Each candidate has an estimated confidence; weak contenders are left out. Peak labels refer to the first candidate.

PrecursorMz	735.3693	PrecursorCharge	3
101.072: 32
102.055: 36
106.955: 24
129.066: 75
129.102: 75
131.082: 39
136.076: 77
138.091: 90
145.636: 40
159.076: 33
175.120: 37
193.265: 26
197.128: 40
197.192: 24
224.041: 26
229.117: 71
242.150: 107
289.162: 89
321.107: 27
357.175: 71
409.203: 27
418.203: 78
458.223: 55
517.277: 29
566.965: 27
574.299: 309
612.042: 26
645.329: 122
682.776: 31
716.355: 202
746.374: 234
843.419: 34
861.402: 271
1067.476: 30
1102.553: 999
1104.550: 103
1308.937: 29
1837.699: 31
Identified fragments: y1 +R 175.120, y2 +N 289.162, y3 +E 418.203, y6 +LQS 746.374, b3 +QDI 357.175, a1 101.072, precursor^2 1102.553, imm. E 102.055
Matches:
  QDIEELRSKMVELQSENR (90%)
Molecular formula: C90H154N28O34S
Calculated mass: 2203.0903 Da
Precursor error: -1.9 ppm
Matched intensity: 43%
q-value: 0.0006
Protein: Uncharacterized protein (SC09_contig8orf00149, A0A0D1I6T4)
Location: 292-309
Species: Bacillus subtilis
Residues whose order the peaks leave open: Q1-I3, E4-E12, L13-S15

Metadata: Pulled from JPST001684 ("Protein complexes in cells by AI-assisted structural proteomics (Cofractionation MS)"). Species sampled: Bacillus subtilis subsp. subtilis str. 168. Conditions of this sample: strain: 168. Proteolytic enzyme: trypsin. Analysis was carried out on Q Exactive.